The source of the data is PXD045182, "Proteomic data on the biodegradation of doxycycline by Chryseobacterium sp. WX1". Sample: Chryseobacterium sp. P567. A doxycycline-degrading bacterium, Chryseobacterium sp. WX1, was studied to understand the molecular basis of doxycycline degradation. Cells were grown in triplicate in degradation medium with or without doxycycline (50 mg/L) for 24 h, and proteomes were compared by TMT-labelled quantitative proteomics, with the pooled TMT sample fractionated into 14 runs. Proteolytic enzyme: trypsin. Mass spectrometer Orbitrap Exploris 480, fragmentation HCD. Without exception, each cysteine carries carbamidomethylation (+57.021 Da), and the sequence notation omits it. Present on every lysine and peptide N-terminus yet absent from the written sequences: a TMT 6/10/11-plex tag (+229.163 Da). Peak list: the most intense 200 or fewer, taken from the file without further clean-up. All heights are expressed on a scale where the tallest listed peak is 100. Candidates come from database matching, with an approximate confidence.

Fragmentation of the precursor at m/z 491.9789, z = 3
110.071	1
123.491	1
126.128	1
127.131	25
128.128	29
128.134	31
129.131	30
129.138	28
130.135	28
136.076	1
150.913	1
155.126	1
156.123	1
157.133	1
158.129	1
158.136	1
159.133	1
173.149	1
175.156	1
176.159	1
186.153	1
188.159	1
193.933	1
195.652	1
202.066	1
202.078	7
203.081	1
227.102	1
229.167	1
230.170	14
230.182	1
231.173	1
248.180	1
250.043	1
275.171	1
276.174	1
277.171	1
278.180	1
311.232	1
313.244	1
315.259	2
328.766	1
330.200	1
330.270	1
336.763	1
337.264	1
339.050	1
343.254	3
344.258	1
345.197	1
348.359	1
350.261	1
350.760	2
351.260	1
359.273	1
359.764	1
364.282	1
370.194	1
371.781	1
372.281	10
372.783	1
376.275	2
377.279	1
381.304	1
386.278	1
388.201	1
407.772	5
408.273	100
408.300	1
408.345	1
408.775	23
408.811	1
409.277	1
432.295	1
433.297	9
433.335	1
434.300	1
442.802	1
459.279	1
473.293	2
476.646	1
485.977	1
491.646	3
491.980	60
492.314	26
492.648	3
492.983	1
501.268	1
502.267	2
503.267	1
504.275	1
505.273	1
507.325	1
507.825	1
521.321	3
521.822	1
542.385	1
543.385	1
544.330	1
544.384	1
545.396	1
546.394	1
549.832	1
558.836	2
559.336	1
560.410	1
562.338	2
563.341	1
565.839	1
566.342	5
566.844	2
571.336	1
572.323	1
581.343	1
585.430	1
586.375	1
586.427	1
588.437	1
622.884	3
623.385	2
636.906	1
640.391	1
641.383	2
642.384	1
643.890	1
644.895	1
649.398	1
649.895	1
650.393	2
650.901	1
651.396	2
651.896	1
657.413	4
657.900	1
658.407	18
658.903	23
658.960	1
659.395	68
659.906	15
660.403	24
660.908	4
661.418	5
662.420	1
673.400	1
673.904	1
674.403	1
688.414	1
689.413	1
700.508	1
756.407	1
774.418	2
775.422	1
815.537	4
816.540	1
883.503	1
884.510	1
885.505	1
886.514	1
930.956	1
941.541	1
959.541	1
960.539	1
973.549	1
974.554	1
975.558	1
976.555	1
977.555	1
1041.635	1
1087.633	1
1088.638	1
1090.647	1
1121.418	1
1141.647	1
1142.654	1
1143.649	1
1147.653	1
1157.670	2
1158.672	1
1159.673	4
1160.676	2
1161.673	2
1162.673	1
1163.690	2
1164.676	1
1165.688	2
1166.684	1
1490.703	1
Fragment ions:
408.273,b3(2+)
659.395,y4
491.980,p(3+)
128.134,reporter
129.131,reporter
128.128,reporter
130.135,reporter
129.138,reporter
492.314,p(3+) 13C
127.131,reporter
660.403,y4 13C
408.775,b3(2+) 13C
230.170,intact tag
433.297,y2
566.342,y6(2+)
815.537,b3
492.648,p(3+) 13C2
521.321,b5(2+)
343.254,b1
562.338,y3
315.259,a1
376.275,y1
774.418,y5
350.760,b2(2+)
473.293,int(KD)
641.383,y4-H2O
566.844,y6(2+) 13C
485.977,p-H2O(3+)
409.277,b3(2+) 13C2
816.540,b3 13C
231.173,intact tag 13C
434.300,y2 13C
521.822,b5(2+) 13C
775.422,y5 13C
549.832,b6(2+)
563.341,y3 13C
330.200,y4(2+)
544.330,y3-H2O
642.384,y4-H2O 13C
377.279,y1 13C
756.407,y5-H2O
351.260,b2(2+) 13C
700.508,b2
1041.635,b5
492.983,p(3+) 13C3
227.102,int(PE)
344.258,b1 13C
126.128,reporter
Peptide: IKDPEGK
Probability correct: 99%
Elemental formula: C58[13C]12H119N12[15N]3O18
Mass error: -1.5 ppm
Bonds covered: 6 of 6
Protein match: Biotin/lipoyl-binding protein (EU348_02920, A0A411DIS1)
Residues: 25-31
Order not fixed by the main ion series: none